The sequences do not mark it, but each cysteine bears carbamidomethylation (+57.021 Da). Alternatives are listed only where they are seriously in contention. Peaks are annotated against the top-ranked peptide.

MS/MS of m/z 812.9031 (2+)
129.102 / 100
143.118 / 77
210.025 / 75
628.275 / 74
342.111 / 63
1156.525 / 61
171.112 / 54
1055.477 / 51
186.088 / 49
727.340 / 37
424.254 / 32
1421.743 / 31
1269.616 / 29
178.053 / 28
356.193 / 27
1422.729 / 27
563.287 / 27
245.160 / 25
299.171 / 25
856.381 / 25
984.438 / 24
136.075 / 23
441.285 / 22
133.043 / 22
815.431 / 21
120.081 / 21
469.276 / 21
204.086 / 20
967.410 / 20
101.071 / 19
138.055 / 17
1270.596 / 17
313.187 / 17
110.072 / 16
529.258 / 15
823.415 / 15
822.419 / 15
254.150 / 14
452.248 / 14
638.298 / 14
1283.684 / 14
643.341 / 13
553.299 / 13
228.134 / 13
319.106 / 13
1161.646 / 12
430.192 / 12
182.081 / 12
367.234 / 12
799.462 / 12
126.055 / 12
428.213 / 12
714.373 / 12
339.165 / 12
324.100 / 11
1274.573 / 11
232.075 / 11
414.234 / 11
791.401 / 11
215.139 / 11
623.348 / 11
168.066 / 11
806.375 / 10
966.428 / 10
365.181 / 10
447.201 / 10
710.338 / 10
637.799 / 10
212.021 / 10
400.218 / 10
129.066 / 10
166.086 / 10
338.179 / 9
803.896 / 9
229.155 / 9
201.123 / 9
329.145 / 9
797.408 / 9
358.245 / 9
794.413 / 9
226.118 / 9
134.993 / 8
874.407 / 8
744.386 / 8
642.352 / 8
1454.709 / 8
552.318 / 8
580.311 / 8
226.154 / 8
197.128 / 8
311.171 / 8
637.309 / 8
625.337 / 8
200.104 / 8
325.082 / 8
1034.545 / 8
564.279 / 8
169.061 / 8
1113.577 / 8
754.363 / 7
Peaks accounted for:
182.081: y1
342.111: y2
628.275: y5
727.340: y6
856.381: y7
984.438: y8
1055.477: y9
1156.525: y10
1269.616: y11
1454.709: y13
171.112: b2
228.134: b3
356.193: b4
469.276: b5
1283.684: b13
642.352: b13^2
324.100: y2-18
966.428: y8-18
967.410: y8-17
338.179: b4-18
339.165: b4-17
452.248: b5-17
552.318: b6-18
553.299: b6-17
623.348: b7-18
143.118: a2
441.285: a5
803.896: p-18^2
299.171: internal IGQ
319.106: internal SAC
329.145: internal AQE
400.218: internal GQLT
414.234: internal QLTA
428.213: internal AQEV
430.192: internal TAQE
447.201: internal KSAC
101.071: immonium Q
133.043: immonium C(cam)
136.075: immonium Y
Suggested sequence: GIGQLTAQEVKSACY [99%]
Molecular formula: C69H113N19O24S; Calculated monoisotopic mass: 1623.7927 Da; Precursor error: -0.6 ppm; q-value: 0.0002; From protein: LETM1 domain-containing protein 1 (LETMD1, Q6P1Q0); Species: Homo sapiens; Precursor neutral mass: 1623.792 Da

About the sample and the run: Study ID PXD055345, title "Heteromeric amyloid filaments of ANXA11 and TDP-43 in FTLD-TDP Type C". The sample material stems from Homo sapiens. Sample details: material: prefrontal cortex, sarkosyl-insoluble filament extract; clinical group: FTLD-TDP type C; extract: sarkosyl-insoluble, chymotrypsin digest; fraction: 4. The peptides result from digestion with chymotrypsin. Fragmentation: HCD; instrument: Q Exactive Plus.